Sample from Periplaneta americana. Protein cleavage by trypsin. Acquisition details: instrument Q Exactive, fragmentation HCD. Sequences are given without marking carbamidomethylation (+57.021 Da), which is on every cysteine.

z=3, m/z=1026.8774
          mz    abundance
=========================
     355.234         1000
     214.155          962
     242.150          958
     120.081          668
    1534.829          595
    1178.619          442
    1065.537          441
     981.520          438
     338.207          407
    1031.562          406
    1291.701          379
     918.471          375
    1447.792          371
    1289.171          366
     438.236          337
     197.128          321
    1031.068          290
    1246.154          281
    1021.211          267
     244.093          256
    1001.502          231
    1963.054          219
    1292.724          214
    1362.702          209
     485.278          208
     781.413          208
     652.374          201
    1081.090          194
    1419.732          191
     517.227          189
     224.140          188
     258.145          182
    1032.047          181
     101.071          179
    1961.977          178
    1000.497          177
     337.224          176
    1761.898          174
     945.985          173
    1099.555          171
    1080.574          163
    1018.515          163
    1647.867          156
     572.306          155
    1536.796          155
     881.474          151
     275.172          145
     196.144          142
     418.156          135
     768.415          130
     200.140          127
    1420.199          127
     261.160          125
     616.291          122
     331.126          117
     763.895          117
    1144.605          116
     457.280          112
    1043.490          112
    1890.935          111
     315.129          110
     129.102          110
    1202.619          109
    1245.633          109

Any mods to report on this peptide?
Negative.

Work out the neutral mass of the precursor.
That works out to 3077.610 Da: (m/z − 1.00728) × 3.

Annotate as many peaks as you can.
ion	m/z
a1	101.071
immonium F	120.081
y1-H2O	129.102
a2	214.155
b2-H2O	224.140
b2	242.150
int. DQ	244.093
y2-NH3	258.145
int. LF	261.160
y2	275.172
int. AEN	315.129
int. SDQ	331.126
b3-H2O	337.224
b3-NH3	338.207
b3	355.234
int. SSDQ	418.156
y3	438.236
b4-NH3	485.278
b5-NH3	572.306
y5	652.374
y6	781.413
y15++	881.474
y7	918.471
y16++	945.985
y17++	981.520
b9-H2O	1000.497
b9-NH3	1001.502
b9	1018.515
precursor-NH3+++	1021.211
y18++	1031.068
y18++ isotope	1031.562
y8	1065.537
y19++	1080.574
y20++	1144.605
y9	1178.619
y22++	1245.633
y23++	1289.171
y10	1291.701
y24++	1362.702
y12	1447.792
y13	1534.829

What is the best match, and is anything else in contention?
* QLLFSSDQVVAENISGVILFHETLYQK (0.99)

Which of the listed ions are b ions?
b2, b3 and b9.

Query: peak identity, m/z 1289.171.
It is y23++ at m/z 1289.171: the last 23 residues (SSDQVVAENISGVILFHETLYQK), charge 2+.

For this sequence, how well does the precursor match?
theoretical_mz=1026.8764; error=+1.0 ppm.